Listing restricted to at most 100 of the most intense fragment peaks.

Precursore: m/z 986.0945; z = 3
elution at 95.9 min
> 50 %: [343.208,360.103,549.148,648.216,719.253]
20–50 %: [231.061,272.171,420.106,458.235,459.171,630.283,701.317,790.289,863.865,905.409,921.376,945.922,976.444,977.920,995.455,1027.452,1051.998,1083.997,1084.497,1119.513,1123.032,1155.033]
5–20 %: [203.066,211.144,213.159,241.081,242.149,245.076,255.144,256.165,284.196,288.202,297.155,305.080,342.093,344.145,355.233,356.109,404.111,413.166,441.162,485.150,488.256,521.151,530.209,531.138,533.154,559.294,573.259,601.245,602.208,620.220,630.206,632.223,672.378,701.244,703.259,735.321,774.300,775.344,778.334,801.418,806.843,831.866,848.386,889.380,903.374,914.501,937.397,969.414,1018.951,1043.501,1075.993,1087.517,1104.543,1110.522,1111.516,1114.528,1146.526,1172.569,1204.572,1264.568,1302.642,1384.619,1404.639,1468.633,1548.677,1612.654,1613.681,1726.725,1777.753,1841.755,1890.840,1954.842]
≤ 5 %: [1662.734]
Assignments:
272.171: y2
343.208: y3
458.235: y4
573.259: y5
630.283: y6
701.317: y7
848.386: y8
905.409: y9
976.444: y10
1104.543: y11
1264.568: y12
1468.633: y14
778.334: y15^2
806.843: y16^2
1726.725: y17
863.865: y17^2
1841.755: y18
921.376: y18^2
1954.842: y19
977.920: y19^2
1027.452: y20^2
1083.997: y21^2
1119.513: y22^2
1155.033: y23^2
1204.572: y24^2
305.080: b2
420.106: b3
549.148: b4
648.216: b5
719.253: b6
790.289: b7
903.374: b8
255.144: y2-17
1087.517: y11-17
1548.677: y16-64
1662.734: y17-64
831.866: y17-64^2
1777.753: y18-64
889.380: y18-64^2
1890.840: y19-64
945.922: y19-64^2
969.414: y19-17^2
995.455: y20-64^2
1051.998: y21-64^2
1123.032: y23-64^2
1146.526: y23-17^2
1172.569: y24-64^2
241.081: b2-64
356.109: b3-64
485.150: b4-64
531.138: b4-18
630.206: b5-18
701.244: b6-18
521.151: a4
620.220: a5
203.066: internal DD-28
213.159: internal LV
231.061: internal DD
242.149: internal VAA
245.076: internal DE
256.165: internal AAL
284.196: internal ALV
342.093: internal DDE-18
344.145: internal DEV
355.233: internal VAAL
360.103: internal DDE
459.171: internal DDEV
1084.497: y21^2 M+1
Shortlist: {"[Acetyl]-M[Oxidation]DDEVAALVIDNGSGM[Oxidation]C[Carbamidomethyl]KAGFAGDDAPR": "confident, 99%"}
PTMs: acetylation on the N-terminus, oxidation on M1, oxidation on M16 and carbamidomethylation on C17; Formula: C120H190N34O47S3; Monoisotopic mass: 2955.2685 Da; Error: -2.3 ppm; From protein: Beta actin (A4D0I0); Residues the ladder does not order: M1-D2, G15-M16, P27-R28

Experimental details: Species in the dataset: Homo sapiens and Doryteuthis pealeii. Multi-protease digestion for abundance proteomics, phosphopeptide enrichment, and solvent-shift protein stability assays; LC-MS/MS on an Orbitrap Exploris 480. Protease for the digest: trypsin. Fragmentation by HCD; spectra measured on Orbitrap Exploris 480.